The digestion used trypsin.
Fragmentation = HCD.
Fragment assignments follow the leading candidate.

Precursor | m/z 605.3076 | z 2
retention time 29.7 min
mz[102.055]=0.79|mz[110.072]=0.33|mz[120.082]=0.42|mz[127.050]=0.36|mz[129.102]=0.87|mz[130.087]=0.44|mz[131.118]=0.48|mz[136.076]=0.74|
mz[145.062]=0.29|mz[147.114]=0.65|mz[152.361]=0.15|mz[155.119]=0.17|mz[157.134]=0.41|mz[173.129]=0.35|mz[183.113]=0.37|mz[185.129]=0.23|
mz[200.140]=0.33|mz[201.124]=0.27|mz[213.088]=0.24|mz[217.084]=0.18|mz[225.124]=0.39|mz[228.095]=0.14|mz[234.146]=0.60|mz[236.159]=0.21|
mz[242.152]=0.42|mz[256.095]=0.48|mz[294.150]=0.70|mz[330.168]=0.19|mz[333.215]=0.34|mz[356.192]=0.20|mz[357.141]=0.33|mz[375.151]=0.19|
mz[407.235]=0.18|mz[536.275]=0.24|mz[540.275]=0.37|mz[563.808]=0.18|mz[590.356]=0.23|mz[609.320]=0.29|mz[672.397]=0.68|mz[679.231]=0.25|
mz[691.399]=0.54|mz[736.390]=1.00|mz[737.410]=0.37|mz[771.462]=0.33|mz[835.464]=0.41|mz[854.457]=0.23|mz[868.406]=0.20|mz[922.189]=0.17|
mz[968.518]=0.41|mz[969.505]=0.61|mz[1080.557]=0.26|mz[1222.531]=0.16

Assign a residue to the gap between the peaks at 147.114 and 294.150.
For a gap of 147.036, the match is methionine (M) with oxidation, with residue mass 147.035.

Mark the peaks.
102.055 -> immonium E, 127.050 -> b2-H2O, 129.102 -> y1-H2O, 130.087 -> y1-NH3, 145.062 -> b2, 147.114 -> y1, 256.095 -> b3-H2O, 294.150 -> y2, 330.168 -> internal-ETV, 357.141 -> b4-H2O, 375.151 -> b4, 407.235 -> y3, 536.275 -> y4, 672.397 -> y6-CH4SO, 736.390 -> y6, 771.462 -> y7-CH4SO, 835.464 -> y7

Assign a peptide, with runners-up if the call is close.
GSETVSIEIM(ox)K
Posterior probability: 0.99
Competing matches: none in contention

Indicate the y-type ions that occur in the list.
y1, y2, y3, y4, y6 and y7.

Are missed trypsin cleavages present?
No site was missed.

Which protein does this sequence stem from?
Mitochondrial RNA-splicing protein MRS4 (MRS4, P23500), residues 241 to 251.

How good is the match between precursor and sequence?
By calculation the m/z is 605.3052, which means an error of +4.0 ppm.